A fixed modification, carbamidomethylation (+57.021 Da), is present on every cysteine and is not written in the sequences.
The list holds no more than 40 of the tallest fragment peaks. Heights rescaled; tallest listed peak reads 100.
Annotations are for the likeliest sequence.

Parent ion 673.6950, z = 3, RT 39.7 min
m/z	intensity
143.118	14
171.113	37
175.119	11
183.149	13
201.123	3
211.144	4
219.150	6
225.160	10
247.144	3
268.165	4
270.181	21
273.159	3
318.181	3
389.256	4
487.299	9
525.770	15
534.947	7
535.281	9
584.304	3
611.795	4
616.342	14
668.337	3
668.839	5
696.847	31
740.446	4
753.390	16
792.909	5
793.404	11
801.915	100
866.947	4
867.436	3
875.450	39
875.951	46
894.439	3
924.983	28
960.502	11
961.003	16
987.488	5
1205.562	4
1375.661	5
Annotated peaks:
* 143.12 = a2
* 171.11 = b2
* 175.12 = y1
* 183.15 = int. PI-28
* 211.14 = int. PI
* 219.15 = int. VF-28
* 247.14 = int. VF
* 268.17 = int. PIG
* 270.18 = b3
* 318.18 = int. AVF
* 487.30 = y4
* 525.77 = y8^2
* 611.80 = y10^2
* 616.34 = y5
* 668.34 = y11^2
* 668.84 = y11^2 13C
* 696.85 = y12^2
* 753.39 = y13^2
* 792.91 = y14-18^2
* 793.40 = b15-18^2
* 801.92 = y14^2
* 875.45 = y15^2
* 875.95 = y15^2 13C
* 894.44 = y7
* 924.98 = y16^2
* 960.50 = y17^2
* 961.00 = y17^2 13C
* 1205.56 = y10-17
* 1375.66 = y12-17
Sequences that fit:
- VAVFPIGIGDRYDEAQLR (99%)
Calculated mass: 2018.0585 Da
Mass error: +2.3 ppm
Matched intensity: 90%
Backbone bonds with an ion: 13 of 17
Measured neutral mass: 2018.063 Da
Residues whose order the peaks leave open: G9-D10, Y12-D13, A15-L17

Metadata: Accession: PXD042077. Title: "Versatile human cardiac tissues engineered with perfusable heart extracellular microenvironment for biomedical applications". This one is from Sus scrofa domesticus. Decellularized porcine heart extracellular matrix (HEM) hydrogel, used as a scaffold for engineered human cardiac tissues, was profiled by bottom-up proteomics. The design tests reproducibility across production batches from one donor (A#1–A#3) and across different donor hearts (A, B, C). Conditions of this sample: material: decellularized heart extracellular matrix hydrogel. Digestion was done with trypsin. Recorded with HCD fragmentation (instrument: Q Exactive HF).